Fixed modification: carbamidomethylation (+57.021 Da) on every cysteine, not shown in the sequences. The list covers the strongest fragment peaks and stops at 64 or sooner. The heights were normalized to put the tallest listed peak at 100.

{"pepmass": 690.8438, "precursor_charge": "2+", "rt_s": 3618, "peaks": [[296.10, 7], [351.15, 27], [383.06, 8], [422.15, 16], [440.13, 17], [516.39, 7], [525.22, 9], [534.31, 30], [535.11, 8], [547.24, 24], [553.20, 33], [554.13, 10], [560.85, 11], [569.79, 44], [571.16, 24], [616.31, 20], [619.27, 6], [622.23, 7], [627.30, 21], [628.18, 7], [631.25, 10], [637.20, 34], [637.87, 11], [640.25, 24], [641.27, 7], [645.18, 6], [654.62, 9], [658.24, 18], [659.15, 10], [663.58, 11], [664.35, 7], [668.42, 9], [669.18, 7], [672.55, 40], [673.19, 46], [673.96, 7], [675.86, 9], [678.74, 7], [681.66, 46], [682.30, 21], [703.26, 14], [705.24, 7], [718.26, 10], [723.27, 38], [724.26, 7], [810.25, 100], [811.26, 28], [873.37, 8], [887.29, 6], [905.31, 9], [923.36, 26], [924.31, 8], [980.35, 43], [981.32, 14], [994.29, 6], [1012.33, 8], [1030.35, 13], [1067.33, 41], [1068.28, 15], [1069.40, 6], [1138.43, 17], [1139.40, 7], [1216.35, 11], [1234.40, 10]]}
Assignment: ELASGLSCP(+15.99)VGFK - 70%
Peaks accounted for: {"296.10": "b3-H2O", "351.15": "y3", "383.06": "b4-H2O", "440.13": "b5-H2O", "534.31": "y10^2", "553.20": "b6-H2O", "554.13": "b6-H2O 13C", "560.85": "y11-H2O^2", "569.79": "y11^2", "571.16": "b6", "640.25": "b7-H2O", "641.27": "b7-H2O 13C", "658.24": "b7", "659.15": "b7 13C", "681.66": "p-H2O^2", "705.24": "y6-H2O", "723.27": "y6", "724.26": "y6 13C", "810.25": "y7", "811.26": "y7 13C", "905.31": "y8-H2O", "923.36": "y8", "924.31": "y8 13C", "980.35": "y9", "981.32": "y9 13C", "1012.33": "b10-H2O", "1030.35": "b10", "1067.33": "y10", "1068.28": "y10 13C", "1138.43": "y11", "1139.40": "y11 13C", "1234.40": "b12"}

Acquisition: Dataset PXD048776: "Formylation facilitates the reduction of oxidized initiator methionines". The material is from Escherichia coli. The sample: method: C18 nanoLC, Orbitrap Fusion Lumos, positive mode, DDA CID. Peptides were produced with trypsin as the protease. Fragmentation method: CID. Fragment m/z values are accurate only to about 0.5.